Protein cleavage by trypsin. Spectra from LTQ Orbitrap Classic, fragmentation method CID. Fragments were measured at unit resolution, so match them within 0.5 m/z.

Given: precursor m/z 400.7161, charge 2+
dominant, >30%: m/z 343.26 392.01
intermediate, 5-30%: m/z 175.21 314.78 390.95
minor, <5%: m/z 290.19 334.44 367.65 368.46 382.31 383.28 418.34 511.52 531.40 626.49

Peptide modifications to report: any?
None to report.

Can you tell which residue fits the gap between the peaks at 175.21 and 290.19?
The two peaks differ by 114.98; this matches aspartate (D), residue mass 115.03.

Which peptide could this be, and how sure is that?
DGPIKDR, 99%

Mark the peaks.
343.26 y6(2+), 392.01 precursor-H2O(2+), 314.78 y5(2+), 175.21 y1, 418.34 y3, 626.49 b6, 383.28 b4, 290.19 y2